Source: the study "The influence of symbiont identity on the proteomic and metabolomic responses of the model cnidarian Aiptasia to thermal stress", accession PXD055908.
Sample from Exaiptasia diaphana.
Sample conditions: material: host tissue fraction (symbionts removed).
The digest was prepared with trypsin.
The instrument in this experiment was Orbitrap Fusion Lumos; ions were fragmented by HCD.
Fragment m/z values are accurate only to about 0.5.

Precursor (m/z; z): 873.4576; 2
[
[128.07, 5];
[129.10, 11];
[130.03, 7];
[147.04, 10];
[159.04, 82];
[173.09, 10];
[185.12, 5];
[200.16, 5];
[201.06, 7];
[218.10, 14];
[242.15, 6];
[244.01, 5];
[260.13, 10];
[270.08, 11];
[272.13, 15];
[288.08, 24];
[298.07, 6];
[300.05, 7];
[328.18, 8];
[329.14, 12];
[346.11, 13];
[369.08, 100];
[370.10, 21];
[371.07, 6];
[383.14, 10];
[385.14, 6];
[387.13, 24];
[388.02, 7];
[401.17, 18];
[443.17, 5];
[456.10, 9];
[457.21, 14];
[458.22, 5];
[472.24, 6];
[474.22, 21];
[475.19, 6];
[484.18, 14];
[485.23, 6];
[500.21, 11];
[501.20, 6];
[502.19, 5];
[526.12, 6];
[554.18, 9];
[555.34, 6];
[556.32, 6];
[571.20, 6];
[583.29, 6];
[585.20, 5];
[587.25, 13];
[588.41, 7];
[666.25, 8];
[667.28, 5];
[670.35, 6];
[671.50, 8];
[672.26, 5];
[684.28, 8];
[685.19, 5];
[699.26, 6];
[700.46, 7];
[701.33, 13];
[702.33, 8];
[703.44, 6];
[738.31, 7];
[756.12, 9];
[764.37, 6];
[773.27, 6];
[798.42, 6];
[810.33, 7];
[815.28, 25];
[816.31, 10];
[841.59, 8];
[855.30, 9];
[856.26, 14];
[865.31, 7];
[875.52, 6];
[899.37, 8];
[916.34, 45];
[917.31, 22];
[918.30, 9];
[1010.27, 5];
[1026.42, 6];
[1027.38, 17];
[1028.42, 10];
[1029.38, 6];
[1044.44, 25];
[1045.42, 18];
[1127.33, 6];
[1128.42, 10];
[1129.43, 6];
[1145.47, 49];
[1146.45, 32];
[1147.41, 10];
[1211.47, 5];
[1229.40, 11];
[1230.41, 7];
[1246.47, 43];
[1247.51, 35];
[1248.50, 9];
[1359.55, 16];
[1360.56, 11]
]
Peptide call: VTE[+57.0215]LTTQTNNLQQAK
Assignment confidence: 90%
Alternatives: n/a
Calculated monoisotopic mass: 1744.8955 Da; Bonds covered: 13 of 14; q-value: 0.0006; Measured neutral mass: 1744.901 Da; Order not shown by the fragments: V1-T2
Marked peaks: b3-H2O at 369.08; y10 at 1145.47; y8 at 916.34; y11 at 1246.47; y11 isotope at 1247.51; y10 isotope at 1146.45; y7 at 815.28; y9 at 1044.44; b3 at 387.13; y8 isotope at 917.31; b3-H2O isotope at 370.10; y4 at 474.22; b9-H2O or y9-NH3 at 1027.38; y12 at 1359.55; y4-NH3 at 457.21; y2 at 218.10; y5 at 587.25; y3 at 346.11; y6 at 701.33; y3-NH3 at 329.14; y12 isotope at 1360.56; y1-H2O at 129.10; b4 at 500.21; y7 isotope at 816.31; y1 at 147.04; a2 at 173.09; y10-NH3 at 1128.42; y4-H2O at 456.10; b6-H2O or y6-NH3 at 684.28; y8-NH3 at 899.37; y3-H2O at 328.18; b3 isotope at 388.02; y9-H2O at 1026.42; y13^2+ at 773.27; y10-NH3 isotope at 1129.43; y4 isotope at 475.19; b5-H2O at 583.29; a4 at 472.24; y4-NH3 isotope at 458.22